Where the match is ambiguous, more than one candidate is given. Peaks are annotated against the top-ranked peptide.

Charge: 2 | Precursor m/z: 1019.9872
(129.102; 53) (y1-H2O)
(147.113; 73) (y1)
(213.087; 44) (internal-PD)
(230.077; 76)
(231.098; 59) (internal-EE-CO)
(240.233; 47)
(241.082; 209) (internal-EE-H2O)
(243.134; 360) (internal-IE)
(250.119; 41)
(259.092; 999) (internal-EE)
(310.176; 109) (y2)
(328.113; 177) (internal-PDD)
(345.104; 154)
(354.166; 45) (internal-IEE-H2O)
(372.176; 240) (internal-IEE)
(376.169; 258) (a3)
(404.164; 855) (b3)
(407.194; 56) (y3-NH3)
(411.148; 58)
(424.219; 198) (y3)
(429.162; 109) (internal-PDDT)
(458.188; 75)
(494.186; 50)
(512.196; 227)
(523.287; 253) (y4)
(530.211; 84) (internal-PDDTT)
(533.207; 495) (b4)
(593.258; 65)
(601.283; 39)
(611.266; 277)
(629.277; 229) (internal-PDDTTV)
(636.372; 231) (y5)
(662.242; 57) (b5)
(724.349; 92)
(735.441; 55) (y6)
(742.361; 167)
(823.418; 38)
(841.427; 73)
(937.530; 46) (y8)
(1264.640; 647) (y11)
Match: C[Pyro-carbamidomethyl]FIEEIPDDTTVIVNYK (70%)

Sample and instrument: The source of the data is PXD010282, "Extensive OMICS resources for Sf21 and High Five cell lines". Species in the dataset: Spodoptera frugiperda and Trichoplusia ni. Experimental condition: strain: Sf21; material: cells; extract: tryptic peptides, high pH reversed-phase prefractionated; method: MaxQuant Andromeda peak list, HCD FTMS. The digest was prepared with trypsin. Processing: isotope clusters collapsed and converted to charge 1; other peaks left as measured.